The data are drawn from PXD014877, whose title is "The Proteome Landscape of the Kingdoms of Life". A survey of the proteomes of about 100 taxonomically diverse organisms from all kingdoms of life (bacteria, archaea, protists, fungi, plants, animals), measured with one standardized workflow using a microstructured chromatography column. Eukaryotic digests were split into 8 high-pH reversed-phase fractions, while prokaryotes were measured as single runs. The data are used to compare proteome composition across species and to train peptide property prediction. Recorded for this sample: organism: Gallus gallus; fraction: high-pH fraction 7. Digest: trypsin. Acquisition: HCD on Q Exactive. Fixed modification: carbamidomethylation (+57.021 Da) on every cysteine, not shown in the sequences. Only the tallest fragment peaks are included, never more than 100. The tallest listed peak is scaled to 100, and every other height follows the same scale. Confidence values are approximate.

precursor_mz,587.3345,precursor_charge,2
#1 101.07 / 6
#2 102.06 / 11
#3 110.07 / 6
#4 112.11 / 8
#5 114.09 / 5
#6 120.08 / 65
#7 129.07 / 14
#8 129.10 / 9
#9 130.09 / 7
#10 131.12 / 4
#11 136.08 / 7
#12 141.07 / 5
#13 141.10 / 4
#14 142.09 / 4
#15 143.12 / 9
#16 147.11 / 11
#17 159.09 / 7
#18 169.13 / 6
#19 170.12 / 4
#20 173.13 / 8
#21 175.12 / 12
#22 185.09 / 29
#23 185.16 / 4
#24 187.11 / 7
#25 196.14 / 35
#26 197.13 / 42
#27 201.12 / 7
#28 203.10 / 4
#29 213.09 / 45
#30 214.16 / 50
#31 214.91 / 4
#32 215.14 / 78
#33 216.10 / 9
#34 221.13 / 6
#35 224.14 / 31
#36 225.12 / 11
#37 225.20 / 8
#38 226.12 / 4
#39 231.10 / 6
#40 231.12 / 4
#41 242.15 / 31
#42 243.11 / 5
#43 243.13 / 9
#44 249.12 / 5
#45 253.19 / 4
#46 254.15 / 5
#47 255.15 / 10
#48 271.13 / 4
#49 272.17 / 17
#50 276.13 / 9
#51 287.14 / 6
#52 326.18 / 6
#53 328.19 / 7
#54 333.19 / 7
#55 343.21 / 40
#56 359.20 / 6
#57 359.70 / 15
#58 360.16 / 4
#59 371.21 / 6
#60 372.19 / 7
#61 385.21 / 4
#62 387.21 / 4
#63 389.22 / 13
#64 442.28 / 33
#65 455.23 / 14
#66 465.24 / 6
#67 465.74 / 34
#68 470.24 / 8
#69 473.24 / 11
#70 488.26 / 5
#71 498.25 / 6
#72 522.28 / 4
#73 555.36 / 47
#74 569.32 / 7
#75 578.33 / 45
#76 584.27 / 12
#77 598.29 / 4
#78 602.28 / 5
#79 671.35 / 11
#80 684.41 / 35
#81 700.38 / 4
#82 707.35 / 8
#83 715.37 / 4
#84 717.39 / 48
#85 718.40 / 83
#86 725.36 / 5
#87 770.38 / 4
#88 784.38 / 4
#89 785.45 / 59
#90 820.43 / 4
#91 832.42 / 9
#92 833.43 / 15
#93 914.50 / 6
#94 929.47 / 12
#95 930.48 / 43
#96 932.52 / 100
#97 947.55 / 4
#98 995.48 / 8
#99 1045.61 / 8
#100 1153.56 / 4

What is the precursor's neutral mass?
Result 1172.654 Da; calc: (m/z − 1.00728) × 2.

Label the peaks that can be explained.
y1 +R 175.12
y2 +P 272.17
y3 +A 343.21
y4 +V 442.28
y5 +L 555.36
y6 +E 684.41
y7 +T 785.45
y8 +F 932.52
y9 +L 1045.61
b2 +QL 242.15
b3 +F 389.22
y2-NH3 255.15
y3-NH3 326.18
b2-H2O 224.14
b2-NH3 225.12
b3-H2O 371.21
b3-NH3 372.19
b4-NH3 473.24
b5-NH3 602.28
b6-NH3 715.37
a1 101.07
a2 214.16
prec-H2O++ 578.33
int(TE-CO) 203.10
int(TE-H2O) 213.09
int(EL-CO) 215.14
int(FT-CO) 221.13
int(TE) 231.10
int(EL) 243.13
int(FT) 249.12
imm. E 102.06
imm. F 120.08

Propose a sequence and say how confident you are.
QLFTELVAPR 0.99

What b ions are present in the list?
b2 and b3.